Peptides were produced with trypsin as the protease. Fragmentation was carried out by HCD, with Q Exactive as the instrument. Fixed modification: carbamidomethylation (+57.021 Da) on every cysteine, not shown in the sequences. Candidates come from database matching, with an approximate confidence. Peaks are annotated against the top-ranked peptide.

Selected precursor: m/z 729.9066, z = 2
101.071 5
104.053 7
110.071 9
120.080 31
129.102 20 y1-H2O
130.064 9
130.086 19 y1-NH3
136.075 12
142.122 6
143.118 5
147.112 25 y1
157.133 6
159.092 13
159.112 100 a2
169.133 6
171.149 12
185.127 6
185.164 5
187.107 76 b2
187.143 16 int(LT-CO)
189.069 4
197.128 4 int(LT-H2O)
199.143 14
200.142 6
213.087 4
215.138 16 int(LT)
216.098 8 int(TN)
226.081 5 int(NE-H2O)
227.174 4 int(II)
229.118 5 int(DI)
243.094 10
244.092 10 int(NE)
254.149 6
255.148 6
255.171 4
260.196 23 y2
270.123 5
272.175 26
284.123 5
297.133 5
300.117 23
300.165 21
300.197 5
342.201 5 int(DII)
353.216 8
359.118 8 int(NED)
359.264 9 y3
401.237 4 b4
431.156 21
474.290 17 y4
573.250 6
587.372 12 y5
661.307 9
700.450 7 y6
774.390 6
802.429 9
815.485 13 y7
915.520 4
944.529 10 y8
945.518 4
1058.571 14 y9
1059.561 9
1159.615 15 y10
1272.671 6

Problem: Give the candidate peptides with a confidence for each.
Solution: SVLTNEDIIDVLK
Confidence in the match: 99%

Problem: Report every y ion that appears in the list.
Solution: y1, y2, y3, y4, y5, y6, y7, y8, y9 and y10.